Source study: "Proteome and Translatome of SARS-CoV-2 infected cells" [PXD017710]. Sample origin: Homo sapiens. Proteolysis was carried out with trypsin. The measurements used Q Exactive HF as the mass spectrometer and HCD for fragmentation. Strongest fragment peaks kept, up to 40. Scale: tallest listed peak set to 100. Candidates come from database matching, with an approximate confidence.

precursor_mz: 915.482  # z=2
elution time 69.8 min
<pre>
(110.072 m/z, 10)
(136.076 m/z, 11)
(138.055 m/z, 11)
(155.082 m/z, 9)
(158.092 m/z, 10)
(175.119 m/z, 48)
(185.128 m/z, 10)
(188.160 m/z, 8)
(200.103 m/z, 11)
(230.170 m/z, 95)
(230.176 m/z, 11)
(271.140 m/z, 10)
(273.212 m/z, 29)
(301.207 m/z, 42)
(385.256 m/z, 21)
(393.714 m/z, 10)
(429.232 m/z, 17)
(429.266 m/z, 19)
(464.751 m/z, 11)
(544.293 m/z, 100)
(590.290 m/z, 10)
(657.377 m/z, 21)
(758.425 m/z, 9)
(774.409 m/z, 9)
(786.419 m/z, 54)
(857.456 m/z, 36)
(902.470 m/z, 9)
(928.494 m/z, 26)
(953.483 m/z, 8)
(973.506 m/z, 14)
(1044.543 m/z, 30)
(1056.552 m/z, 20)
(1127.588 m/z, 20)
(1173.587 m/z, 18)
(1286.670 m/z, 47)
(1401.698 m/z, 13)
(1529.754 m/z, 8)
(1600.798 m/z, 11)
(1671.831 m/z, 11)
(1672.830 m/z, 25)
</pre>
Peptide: (+229.16)-AQDLEAAQALAQSER
Posterior probability: 99%
Molecular formula: C73[13C]4H129N22[15N]O28; Theoretical neutral mass: 1828.9482 Da; Intensity explained: 81%; Protein's organism: Homo sapiens; Neutral mass: 1828.949 Da; Order taken from the database: A11-E14
Matched peaks:
y1 175.119
y5 590.290
y7 774.409
y8 902.470
y9 973.506
y10 1044.543
y11 1173.587
y12 1286.670
y13 1401.698
y14 1529.754
b1 301.207
b2 429.266
b3 544.293
b4 657.377
b5 786.419
b6 857.456
b7 928.494
b8 1056.552
b9 1127.588
y1-NH3 158.092
a1 273.212
a5 758.425
internal-AL 185.128
internal-AQ 200.103
internal-AAQ 271.140
intact tag 230.170